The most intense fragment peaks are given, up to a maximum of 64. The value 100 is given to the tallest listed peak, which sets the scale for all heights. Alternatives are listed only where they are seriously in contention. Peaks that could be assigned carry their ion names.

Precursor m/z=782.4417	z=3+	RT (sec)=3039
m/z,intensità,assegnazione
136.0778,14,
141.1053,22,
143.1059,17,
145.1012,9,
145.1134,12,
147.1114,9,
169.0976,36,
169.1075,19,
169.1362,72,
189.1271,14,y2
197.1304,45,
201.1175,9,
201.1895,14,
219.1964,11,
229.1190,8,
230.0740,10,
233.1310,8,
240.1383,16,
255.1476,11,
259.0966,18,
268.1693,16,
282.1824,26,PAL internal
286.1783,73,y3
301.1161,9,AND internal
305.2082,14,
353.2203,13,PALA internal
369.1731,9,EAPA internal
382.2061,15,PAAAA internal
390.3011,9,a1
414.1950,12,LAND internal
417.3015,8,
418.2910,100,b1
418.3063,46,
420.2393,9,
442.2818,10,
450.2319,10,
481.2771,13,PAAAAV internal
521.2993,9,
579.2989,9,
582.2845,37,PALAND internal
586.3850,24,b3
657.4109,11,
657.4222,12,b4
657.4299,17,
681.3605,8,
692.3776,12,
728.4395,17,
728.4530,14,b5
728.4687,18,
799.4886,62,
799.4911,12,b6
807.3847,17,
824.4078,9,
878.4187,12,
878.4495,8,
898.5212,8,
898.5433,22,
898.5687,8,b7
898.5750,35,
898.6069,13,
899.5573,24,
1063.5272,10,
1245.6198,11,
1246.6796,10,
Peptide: (itraq8)-IPAAAAVPALANDIEAPAVPVA, probability 0.90
Modified residues: an iTRAQ 8-plex tag on the N-terminus
Chemical formula: C100[13C]7H177N26[15N]O31
Precursor mass error: -11.8 ppm
Intensity explained: 33%
Cleavages seen: 8 of 21
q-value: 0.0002
Protein match: KH type-2 domain-containing protein (Ahy_Scaffold9g108587, A0A444WMU3)
Position in protein: 223-244
Taxon: Arachis hypogaea
Neutral mass: 2344.303 Da
Residues whose order the peaks leave open: P2-A3, P8-V19, V21-A22

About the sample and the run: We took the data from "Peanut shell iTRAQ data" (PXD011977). Sample: Arachis hypogaea. The sample: run type: fraction series; material: shell; extract: high-pH reversed-phase peptide fraction; itraq channels: mixed treatment conditions. Enzyme used for proteolysis: trypsin. The spectra were recorded on TripleTOF 5600.